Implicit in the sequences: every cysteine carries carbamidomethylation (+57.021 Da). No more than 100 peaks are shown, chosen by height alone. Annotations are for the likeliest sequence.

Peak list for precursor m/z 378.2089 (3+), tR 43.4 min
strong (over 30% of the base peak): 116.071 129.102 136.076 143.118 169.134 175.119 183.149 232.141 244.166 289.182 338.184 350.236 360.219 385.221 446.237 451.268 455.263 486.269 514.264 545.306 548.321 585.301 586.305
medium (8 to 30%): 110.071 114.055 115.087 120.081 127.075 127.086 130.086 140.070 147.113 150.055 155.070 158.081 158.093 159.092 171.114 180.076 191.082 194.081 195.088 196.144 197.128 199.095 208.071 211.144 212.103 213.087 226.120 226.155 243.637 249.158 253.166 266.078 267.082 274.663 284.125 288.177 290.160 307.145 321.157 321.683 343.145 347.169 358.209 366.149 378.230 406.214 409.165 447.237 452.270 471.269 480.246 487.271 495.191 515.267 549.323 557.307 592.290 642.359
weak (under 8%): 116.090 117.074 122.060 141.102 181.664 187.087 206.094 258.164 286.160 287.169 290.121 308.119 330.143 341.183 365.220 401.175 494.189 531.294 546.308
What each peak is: 127.086 b2-NH3++; 136.076 imm Y; 158.093 y1-NH3; 175.119 y1; 253.166 b2-NH3; 274.663 y4++; 321.157 y2-NH3; 338.184 y2; 385.221 b3; 451.268 y3; 452.270 y3 isotope; 486.269 a4; 487.271 a4 isotope; 514.264 b4; 515.267 b4 isotope; 531.294 y4-NH3; 548.321 y4; 549.323 y4 isotope; 557.307 a5; 585.301 b5
Sequence: LRDEAPLYR (99%)
Modified residues: none; Chemical formula: C50H81N15O15; Theoretical neutral mass: 1131.6037 Da; Error: +1.1 ppm; Matched intensity: 33%; Bonds covered: 6 of 8; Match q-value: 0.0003; Source protein: Putative cytochrome P450 123 (cyp123, P9WPP5); Position in protein: 30-38; Organism: Mycobacterium tuberculosis; Neutral mass: 1131.605 Da; Stretches of unproven order: L1-D3

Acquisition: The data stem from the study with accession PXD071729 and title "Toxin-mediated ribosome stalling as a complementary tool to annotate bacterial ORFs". The sample derives from Mycobacterium tuberculosis H37Rv. The proteins had been digested by trypsin. Data acquired on Orbitrap Eclipse.